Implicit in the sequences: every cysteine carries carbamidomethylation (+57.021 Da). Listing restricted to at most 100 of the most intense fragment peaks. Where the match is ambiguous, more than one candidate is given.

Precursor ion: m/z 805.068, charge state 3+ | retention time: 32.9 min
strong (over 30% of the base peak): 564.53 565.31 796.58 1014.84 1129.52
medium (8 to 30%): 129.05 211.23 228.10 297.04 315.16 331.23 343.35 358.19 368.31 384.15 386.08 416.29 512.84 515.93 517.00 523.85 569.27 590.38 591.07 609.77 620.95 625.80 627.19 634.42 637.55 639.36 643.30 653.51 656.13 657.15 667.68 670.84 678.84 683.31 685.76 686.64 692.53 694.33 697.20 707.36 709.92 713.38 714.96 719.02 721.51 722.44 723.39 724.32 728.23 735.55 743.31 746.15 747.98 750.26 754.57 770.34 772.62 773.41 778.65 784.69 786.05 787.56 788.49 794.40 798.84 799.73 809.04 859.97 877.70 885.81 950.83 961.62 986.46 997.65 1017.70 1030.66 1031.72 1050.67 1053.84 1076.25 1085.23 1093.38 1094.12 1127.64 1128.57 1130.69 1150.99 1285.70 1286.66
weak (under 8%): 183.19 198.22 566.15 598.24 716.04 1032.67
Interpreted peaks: 331.23 -> y3; 721.51 -> y7; 1128.57 -> y12; 564.53 -> y12(2+); 772.62 -> y16(2+); 950.83 -> y19(2+); 1014.84 -> y21(2+); 228.10 -> b2; 315.16 -> b3; 386.08 -> b4; 1285.70 -> b13; 643.30 -> b7 or b13(2+); 722.44 -> y7 iso1
Rank 1: LNSAGAEQVTGKEPPGGVTSSN[Deamidated]SPK, very likely, 90%
PTMs: deamidation on N22; Formula: C100H165N29O40; Explained intensity: 23%; Bonds covered: 8 of 24

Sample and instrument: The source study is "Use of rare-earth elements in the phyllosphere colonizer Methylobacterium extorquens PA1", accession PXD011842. The sample derives from Methylorubrum extorquens PA1. Sample details: strain: PA1; material: bacterial cells; setting: in planta (Arabidopsis thaliana phyllosphere). The peptides result from digestion with trypsin. Measured on Orbitrap Fusion (HCD). Fragment masses are of low resolution, good to about 0.5 m/z.